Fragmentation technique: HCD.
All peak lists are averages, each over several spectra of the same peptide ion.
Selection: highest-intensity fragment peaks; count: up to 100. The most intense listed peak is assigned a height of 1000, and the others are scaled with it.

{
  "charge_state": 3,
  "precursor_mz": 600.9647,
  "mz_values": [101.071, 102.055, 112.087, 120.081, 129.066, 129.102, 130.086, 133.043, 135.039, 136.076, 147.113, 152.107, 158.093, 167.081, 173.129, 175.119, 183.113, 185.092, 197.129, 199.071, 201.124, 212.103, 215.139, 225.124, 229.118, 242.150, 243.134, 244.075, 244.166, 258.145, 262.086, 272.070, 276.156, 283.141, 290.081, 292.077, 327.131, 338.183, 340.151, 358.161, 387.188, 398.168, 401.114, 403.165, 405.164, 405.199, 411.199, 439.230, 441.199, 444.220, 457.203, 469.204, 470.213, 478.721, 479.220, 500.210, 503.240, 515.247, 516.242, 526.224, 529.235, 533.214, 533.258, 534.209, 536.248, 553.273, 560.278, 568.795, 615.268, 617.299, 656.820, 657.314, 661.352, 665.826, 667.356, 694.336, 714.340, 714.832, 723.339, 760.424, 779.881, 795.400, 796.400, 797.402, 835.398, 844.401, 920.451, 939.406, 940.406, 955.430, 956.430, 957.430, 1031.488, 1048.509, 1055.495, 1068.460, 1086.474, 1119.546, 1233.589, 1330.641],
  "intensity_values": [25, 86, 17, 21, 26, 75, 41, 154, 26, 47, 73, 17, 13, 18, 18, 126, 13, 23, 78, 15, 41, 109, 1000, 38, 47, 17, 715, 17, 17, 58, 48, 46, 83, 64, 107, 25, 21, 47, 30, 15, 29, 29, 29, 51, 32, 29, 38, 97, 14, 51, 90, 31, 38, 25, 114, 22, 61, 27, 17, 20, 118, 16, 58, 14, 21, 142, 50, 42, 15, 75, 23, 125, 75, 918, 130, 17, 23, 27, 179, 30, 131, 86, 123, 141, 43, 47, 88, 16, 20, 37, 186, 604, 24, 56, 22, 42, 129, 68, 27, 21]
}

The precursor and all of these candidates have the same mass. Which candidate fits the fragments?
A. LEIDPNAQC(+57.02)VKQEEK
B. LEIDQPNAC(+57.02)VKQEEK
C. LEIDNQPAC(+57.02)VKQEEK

It's A: LEIDPNAQC(+57.02)VKQEEK.

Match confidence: 99%
Fragment matches: y1 = 147.113; y2 = 276.156; y3 = 405.199; y4 = 533.258; y5 = 661.352; y6 = 760.424; y7 = 920.451; y8 = 1048.509; y9 = 1119.546; y9(2+) = 560.278; y10 = 1233.589; y10(2+) = 617.299; y11 = 1330.641; y11(2+) = 665.826; y12(2+) = 723.339; y13(2+) = 779.881; y14(2+) = 844.401; b2 = 243.134; y1-18 = 129.102; y1-17 = 130.086; y2-18 = 258.145; y3-18 = 387.188; y4-18 = 515.247; y8-17 = 1031.488; y11-18(2+) = 656.820; y11-17(2+) = 657.314; y12-18(2+) = 714.340; y12-17(2+) = 714.832; y14-18(2+) = 835.398; b2-18 = 225.124; a2 = 215.139; int ID-28 = 201.124; int PN = 212.103; int ID = 229.118; int PNA = 283.141; int DPN = 327.131; int EID-18 = 340.151; int EID = 358.161; int DPNA = 398.168; int PNAQ = 411.199; Imm-Q = 101.071; Imm-E = 102.055; Imm-C(cam) = 133.043; y4-18 isotope = 516.242